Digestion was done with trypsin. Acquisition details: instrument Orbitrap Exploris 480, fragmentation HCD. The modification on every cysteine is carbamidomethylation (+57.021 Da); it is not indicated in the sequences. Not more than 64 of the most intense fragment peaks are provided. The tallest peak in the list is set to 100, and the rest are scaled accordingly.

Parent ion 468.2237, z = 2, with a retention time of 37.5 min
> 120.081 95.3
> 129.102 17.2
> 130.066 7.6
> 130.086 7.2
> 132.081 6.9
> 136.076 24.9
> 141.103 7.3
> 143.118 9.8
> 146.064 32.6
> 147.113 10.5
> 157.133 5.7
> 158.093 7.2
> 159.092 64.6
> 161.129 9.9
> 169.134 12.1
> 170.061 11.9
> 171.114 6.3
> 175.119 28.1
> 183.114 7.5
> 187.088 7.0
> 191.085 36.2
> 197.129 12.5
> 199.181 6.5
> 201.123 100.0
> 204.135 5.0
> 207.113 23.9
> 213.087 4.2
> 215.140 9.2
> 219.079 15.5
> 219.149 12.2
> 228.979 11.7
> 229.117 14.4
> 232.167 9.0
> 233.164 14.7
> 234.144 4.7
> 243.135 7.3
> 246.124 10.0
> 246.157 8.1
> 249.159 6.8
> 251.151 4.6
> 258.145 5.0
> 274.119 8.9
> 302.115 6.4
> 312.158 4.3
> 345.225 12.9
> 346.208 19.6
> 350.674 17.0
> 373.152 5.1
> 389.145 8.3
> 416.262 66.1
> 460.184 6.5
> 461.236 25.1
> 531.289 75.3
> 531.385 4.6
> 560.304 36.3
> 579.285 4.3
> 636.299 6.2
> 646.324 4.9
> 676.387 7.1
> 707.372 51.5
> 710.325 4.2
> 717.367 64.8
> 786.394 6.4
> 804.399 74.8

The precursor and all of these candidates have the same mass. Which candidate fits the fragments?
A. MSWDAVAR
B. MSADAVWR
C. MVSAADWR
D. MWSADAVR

A - MSWDAVAR.

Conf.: very strong, 99%
Fragment ions: 158.093 y1-NH3 | 159.092 imm(W) | 175.119 y1 | 191.085 a2 | 219.079 b2 | 246.157 y2 | 345.225 y3 | 350.674 y6-NH3++ | 373.152 int(WDA) | 389.145 int(SWD) | 416.262 y4 | 460.184 int(SWDA) | 531.289 y5 | 717.367 y6 | 786.394 y7-H2O | 804.399 y7